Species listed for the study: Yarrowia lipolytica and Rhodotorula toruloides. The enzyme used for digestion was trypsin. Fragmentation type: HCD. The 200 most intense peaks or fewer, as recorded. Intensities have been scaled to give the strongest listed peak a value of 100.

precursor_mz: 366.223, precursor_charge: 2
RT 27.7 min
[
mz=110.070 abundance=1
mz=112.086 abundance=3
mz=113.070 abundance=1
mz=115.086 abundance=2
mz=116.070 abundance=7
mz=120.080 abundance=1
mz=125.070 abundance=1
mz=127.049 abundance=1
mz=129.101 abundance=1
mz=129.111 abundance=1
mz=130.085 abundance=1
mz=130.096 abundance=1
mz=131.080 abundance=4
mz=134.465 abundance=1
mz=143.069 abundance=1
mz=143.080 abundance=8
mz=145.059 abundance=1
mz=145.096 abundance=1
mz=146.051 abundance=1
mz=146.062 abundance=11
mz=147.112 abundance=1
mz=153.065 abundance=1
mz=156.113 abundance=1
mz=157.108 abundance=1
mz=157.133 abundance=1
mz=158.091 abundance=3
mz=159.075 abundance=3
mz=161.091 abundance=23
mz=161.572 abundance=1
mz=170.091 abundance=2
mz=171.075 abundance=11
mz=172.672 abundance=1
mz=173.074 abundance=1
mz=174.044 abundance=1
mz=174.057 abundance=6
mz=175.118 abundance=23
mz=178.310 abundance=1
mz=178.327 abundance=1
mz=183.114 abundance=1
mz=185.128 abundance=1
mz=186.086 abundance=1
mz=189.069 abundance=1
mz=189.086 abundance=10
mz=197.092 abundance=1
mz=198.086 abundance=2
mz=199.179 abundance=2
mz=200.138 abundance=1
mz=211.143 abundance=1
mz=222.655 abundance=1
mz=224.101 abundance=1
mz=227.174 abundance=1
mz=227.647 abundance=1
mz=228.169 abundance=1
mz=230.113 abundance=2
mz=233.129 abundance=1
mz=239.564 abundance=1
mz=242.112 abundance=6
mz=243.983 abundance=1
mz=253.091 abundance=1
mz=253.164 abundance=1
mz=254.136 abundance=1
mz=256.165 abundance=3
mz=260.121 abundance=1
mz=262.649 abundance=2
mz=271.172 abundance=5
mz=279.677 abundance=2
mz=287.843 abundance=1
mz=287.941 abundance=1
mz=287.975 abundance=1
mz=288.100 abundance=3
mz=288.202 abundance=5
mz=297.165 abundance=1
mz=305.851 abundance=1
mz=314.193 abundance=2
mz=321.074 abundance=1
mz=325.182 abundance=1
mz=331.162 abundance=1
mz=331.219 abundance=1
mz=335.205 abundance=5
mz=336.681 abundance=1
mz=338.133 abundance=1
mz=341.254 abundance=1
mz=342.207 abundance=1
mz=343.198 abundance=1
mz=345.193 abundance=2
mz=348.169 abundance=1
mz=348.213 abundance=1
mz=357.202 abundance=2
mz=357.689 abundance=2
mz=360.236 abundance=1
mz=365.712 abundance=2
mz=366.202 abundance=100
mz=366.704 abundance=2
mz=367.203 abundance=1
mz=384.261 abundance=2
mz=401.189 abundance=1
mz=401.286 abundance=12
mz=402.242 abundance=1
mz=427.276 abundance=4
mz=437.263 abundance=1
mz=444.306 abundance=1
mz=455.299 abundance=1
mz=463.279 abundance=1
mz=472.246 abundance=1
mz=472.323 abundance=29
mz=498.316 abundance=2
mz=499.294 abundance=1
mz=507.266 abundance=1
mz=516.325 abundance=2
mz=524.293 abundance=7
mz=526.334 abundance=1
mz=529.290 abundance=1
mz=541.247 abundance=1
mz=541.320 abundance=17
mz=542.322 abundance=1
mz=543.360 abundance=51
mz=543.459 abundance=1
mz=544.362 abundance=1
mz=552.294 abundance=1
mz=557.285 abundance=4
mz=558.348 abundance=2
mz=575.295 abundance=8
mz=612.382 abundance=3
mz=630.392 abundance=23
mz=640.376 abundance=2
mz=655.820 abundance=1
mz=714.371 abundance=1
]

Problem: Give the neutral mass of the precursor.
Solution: Neutral mass: 730.431 Da; formula: (m/z − 1.00728) × 2.

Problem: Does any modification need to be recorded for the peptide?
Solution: No, none.

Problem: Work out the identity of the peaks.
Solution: 175.118 [y1] | 288.202 [y2] | 401.286 [y3] | 472.323 [y4] | 543.360 [y5] | 630.392 [y6] | 189.086 [b2] | 260.121 [b3] | 331.162 [b4] | 157.108 [y1-H2O] | 158.091 [y1-NH3] | 271.172 [y2-NH3] | 384.261 [y3-NH3] | 455.299 [y4-NH3] | 526.334 [y5-NH3] | 612.382 [y6-H2O] | 171.075 [b2-H2O] | 242.112 [b3-H2O] | 161.091 [a2] | 115.086 [int. AA-CO] | 131.080 [int. SA-CO] | 143.080 [int. AA] | 157.133 [int. AL-CO] | 159.075 [int. SA] | 185.128 [int. AL] | 199.179 [int. LI-CO] | 227.174 [int. LI] | 230.113 [int. SAA] | 256.165 [int. AAL] | 343.198 [int. SAAL] | 112.086 [imm R-NH3] | 129.111 [imm R] | 544.362 [y5 iso1]

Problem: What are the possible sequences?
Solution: TSAALIR
Probability: 99%

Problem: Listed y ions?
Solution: y1, y2, y3, y4, y5 and y6.

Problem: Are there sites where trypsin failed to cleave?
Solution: No missed cleavages.

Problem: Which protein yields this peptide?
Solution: NEDD8-conjugating enzyme UBC12 (Rt10032_c02g0615, A0A511K8B7, Rhodotorula toruloides), residues 21 to 27; the same sequence is also encoded elsewhere (other genes: 2).